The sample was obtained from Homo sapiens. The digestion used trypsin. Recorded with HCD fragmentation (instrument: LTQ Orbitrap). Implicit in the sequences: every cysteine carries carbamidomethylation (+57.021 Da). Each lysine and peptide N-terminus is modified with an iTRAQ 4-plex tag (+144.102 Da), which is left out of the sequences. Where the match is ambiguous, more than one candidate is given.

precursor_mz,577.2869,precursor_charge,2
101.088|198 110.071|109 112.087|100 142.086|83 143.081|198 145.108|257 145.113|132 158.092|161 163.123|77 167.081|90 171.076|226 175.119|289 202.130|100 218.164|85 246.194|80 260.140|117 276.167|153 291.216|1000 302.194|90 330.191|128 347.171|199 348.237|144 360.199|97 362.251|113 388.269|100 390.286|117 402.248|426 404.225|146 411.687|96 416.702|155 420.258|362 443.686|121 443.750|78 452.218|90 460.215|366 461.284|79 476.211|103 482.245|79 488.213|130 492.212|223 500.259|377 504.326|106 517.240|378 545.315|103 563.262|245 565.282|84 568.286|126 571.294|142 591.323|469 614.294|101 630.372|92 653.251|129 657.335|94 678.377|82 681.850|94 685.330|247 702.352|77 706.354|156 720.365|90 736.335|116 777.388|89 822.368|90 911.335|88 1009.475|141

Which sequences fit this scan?
TMADGNEK, almost certain

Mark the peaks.
218.16 (a1), 291.22 (y1), 402.25 (y2-H2O), 420.26 (y2), 563.26 (b4), 568.29 (p-H2O 2+), 591.32 (y4), 706.35 (y5), 777.39 (y6)

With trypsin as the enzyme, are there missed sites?
None were missed.

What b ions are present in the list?
b4.

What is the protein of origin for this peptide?
14-3-3 protein eta (YWHAH, Q04917), residues 70 to 77.